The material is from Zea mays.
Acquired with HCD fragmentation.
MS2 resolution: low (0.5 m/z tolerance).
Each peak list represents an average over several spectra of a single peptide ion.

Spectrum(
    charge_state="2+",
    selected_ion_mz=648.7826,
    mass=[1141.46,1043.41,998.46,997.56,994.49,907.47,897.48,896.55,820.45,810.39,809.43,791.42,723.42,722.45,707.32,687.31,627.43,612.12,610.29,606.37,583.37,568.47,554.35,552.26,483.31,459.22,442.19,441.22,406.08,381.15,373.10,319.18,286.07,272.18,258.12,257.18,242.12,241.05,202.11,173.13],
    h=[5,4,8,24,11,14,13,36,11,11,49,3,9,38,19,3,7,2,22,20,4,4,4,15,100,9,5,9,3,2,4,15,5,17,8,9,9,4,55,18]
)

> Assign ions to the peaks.
* 483.31 = y5+
* 707.32 = y7+ +GS[Phospho]
* 820.45 = y8+ +I
* 907.47 = y9+ +S
* 994.49 = y10+ +S
* 202.11 = b2+ +SN
* 552.26 = y6-H3PO4+
* 722.45 = y8-H3PO4+
* 809.43 = y9-H3PO4+
* 896.55 = y10-H3PO4+
* 997.56 = y11-H3PO4+
* 286.07 = b3-NH3+
* 373.10 = b4-NH3+
* 459.22 = b5-H2O+
* 723.42 = y8-H3PO4+ 13C
* 810.39 = y9-H3PO4+ 13C
* 897.48 = y10-H3PO4+ 13C
* 998.46 = y11-H3PO4+ 13C

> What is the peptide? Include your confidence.
SNTSSIGS[Phospho]PGPGR, probability 99%

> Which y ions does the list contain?
y5, y7, y8, y9 and y10.

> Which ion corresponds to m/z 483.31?
For m/z 483.31, the assignment is y5+: the last 5 residues (PGPGR), charge 1+.